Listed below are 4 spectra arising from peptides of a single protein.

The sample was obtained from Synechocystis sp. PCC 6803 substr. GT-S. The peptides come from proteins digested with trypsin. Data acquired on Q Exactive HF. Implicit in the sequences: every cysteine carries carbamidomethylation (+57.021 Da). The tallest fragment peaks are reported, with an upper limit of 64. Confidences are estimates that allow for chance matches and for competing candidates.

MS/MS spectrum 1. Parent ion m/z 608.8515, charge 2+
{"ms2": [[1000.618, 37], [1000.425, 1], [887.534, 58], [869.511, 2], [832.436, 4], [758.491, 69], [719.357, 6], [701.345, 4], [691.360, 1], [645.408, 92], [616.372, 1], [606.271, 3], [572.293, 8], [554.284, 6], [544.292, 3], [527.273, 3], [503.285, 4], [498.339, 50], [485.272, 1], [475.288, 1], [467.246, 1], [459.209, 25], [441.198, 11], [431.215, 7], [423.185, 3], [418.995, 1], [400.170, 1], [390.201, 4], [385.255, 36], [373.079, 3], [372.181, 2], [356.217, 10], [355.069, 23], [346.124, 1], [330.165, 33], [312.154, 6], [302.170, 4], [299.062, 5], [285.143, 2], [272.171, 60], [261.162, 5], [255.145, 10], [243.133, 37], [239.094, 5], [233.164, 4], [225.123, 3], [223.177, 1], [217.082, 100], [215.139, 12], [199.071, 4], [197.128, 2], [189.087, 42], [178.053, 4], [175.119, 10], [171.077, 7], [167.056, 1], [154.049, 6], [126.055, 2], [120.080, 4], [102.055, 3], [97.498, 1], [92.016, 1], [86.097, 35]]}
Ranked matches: {"SELELFLIPR": "99%"}
Assigned peaks:
| m/z | ion |
|---|---|
| 86.097 | immonium L/I |
| 102.055 | immonium E |
| 120.080 | immonium F |
| 175.119 | y1+ |
| 189.087 | a2+ |
| 199.071 | b2-H2O+ |
| 215.139 | int EL-CO |
| 217.082 | b2+ |
| 225.123 | int EL-H2O |
| 233.164 | int LF-CO |
| 243.133 | int EL |
| 255.145 | y2-NH3+ |
| 261.162 | int LF |
| 272.171 | y2+ |
| 302.170 | a3+ |
| 312.154 | b3-H2O+ |
| 330.165 | b3+ |
| 356.217 | int LEL |
| 385.255 | y3+ |
| 390.201 | int ELF |
| 431.215 | a4+ |
| 441.198 | b4-H2O+ |
| 459.209 | b4+ |
| 498.339 | y4+ |
| 503.285 | int LELF |
| 554.284 | b5-H2O+ |
| 572.293 | b5+ |
| 645.408 | y5+ |
| 691.360 | a6+ |
| 701.345 | b6-H2O+ |
| 719.357 | b6+ |
| 758.491 | y6+ |
| 887.534 | y7+ |
| 1000.618 | y8+ |

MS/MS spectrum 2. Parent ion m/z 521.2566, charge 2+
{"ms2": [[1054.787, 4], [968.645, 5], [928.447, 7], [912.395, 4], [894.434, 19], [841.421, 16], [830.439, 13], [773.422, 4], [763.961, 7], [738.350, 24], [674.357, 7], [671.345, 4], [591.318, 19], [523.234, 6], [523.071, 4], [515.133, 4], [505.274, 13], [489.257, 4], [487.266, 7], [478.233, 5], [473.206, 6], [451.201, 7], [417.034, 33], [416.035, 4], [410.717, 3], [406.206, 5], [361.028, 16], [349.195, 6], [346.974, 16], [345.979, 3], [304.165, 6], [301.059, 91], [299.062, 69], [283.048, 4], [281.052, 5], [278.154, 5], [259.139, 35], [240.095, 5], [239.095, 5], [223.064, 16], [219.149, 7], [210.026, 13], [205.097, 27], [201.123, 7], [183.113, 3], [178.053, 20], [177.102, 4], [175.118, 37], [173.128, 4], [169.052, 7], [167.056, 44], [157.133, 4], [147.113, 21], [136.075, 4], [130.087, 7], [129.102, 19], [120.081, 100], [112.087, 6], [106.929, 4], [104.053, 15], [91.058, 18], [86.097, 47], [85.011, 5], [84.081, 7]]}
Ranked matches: {"FGVM(+15.99)IEAMK": "99%"}
Assigned peaks:
| m/z | ion |
|---|---|
| 84.081 | immonium K-NH3 |
| 86.097 | immonium L/I |
| 104.053 | immonium M |
| 120.081 | immonium F |
| 129.102 | y1-H2O+ |
| 130.087 | y1-NH3+ |
| 147.113 | y1+ |
| 177.102 | a2+ |
| 205.097 | b2+ |
| 278.154 | y2+ |
| 304.165 | b3+ |
| 349.195 | y3+ |
| 451.201 | b4+ |
| 478.233 | y4+ |
| 489.257 | precursor-CH4SO++ |
| 591.318 | y5+ |
| 674.357 | y6-CH4SO+ |
| 738.350 | y6+ |
| 773.422 | y7-CH4SO+ |
| 830.439 | y8-CH4SO+ |
| 894.434 | y8+ |

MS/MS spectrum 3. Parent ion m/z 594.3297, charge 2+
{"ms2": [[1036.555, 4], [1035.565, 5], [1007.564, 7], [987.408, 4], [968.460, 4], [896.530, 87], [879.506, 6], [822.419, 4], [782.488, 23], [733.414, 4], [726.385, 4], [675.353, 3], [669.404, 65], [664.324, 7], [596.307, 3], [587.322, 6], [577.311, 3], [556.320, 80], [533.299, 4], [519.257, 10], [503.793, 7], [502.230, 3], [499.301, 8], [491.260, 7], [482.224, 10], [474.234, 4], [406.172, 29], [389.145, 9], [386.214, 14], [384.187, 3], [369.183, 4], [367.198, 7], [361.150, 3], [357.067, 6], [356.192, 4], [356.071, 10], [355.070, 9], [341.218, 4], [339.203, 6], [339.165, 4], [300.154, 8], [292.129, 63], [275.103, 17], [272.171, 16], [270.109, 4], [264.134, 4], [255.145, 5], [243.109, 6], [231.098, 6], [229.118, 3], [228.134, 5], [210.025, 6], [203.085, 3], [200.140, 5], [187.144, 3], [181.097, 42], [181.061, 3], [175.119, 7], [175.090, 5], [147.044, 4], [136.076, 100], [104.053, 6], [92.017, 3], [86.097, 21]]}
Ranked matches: {"YQNLLGLNPR": "99%"}
Assigned peaks:
| m/z | ion |
|---|---|
| 86.097 | immonium L/I |
| 136.076 | immonium Y |
| 175.119 | y1+ |
| 200.140 | int NL-CO |
| 228.134 | int NL |
| 243.109 | int QN |
| 255.145 | y2-NH3+ |
| 264.134 | a2+ |
| 272.171 | y2+ |
| 275.103 | b2-NH3+ |
| 292.129 | b2+ |
| 341.218 | int NLL |
| 356.192 | int QNL |
| 386.214 | y3+ |
| 389.145 | b3-NH3+ |
| 406.172 | b3+ |
| 491.260 | a4+ |
| 499.301 | y4+ |
| 502.230 | b4-NH3+ |
| 519.257 | b4+ |
| 556.320 | y5+ |
| 669.404 | y6+ |
| 782.488 | y7+ |
| 879.506 | y8-NH3+ |
| 896.530 | y8+ |
| 1007.564 | y9-NH3+ |

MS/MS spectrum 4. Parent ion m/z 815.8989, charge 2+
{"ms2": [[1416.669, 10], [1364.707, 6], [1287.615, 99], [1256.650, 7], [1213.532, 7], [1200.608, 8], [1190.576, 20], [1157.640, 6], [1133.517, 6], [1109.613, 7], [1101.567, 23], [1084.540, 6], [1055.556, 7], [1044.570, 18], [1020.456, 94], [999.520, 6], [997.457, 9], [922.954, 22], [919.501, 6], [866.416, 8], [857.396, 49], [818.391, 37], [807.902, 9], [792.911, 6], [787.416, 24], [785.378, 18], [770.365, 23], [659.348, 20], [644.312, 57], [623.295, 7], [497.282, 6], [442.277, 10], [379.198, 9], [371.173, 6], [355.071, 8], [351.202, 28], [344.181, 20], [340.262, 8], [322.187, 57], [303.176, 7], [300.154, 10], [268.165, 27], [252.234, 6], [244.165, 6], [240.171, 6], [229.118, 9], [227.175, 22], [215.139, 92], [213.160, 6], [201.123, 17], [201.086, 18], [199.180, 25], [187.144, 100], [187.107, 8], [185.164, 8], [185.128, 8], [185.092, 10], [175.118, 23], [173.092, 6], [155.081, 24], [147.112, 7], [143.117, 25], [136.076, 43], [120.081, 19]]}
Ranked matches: {"TLEPGIYSFWDFR": "99%"}
Assigned peaks:
| m/z | ion |
|---|---|
| 120.081 | immonium F |
| 136.076 | immonium Y |
| 155.081 | int PG |
| 175.118 | y1+ |
| 187.144 | a2+ |
| 215.139 | b2+ |
| 268.165 | int PGI |
| 322.187 | y2+ |
| 344.181 | b3+ |
| 623.295 | y4+ |
| 644.312 | y10++ |
| 770.365 | y5+ |
| 857.396 | y6+ |
| 1020.456 | y7+ |
| 1190.576 | y9+ |
| 1287.615 | y10+ |
| 1416.669 | y11+ |

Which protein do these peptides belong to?
Sll0815 protein (sll0815, P74042).

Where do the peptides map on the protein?
YQNLLGLNPR (7-16), TLEPGIYSFWDFR (47-59), SELELFLIPR (60-69), FGVMIEAMK (170-178).

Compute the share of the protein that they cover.
42/264 residues (16%).